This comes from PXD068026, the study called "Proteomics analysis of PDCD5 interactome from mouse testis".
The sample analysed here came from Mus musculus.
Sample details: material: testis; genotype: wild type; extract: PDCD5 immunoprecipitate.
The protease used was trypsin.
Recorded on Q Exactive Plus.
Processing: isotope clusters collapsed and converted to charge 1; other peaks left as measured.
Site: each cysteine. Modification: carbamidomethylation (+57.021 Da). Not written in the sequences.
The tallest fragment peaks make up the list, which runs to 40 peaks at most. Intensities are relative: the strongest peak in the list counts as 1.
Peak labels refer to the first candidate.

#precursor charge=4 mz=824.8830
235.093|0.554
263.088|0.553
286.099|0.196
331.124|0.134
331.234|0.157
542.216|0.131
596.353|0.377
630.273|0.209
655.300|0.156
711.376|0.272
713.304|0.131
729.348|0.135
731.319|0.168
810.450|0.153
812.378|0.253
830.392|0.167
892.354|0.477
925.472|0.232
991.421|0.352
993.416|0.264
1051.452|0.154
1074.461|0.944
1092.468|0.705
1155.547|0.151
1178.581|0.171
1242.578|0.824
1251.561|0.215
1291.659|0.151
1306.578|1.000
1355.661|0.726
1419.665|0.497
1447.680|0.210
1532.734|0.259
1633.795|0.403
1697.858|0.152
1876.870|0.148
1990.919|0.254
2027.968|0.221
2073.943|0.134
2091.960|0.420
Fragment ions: 331.234 y3 | 596.353 y5 | 711.376 y6 | 810.450 y7 | 925.472 y8 | 1419.665 y12 | 1532.734 y13 | 1633.795 y14 | 1876.870 y17 | 2091.960 y19 | 263.088 b2 | 892.354 b8 | 991.421 b9 | 1092.468 b10 | 1990.919 b19 | 1155.547 y10-CH4SO | 1242.578 y11-CH4SO | 1355.661 y12-CH4SO | 1697.858 y16-CH4SO | 2027.968 y19-CH4SO | 2073.943 y19-H2O | 1074.461 b10-H2O | 235.093 a2 | 331.124 int(TND)
Best hit: MMVDKDGDVTITNDGATILSM(+15.99)M(+15.99)DVDHQIAK, probability 0.99
Molecular formula: C135H226N36O51S4
Monoisotopic mass: 3295.5081 Da
Bonds covered: 15 of 29
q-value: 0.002
Protein's organism: Mus musculus
Order taken from the database: V3-D8, T12-N13, D14-A16, S20-M22, H26-Q27, I28-K30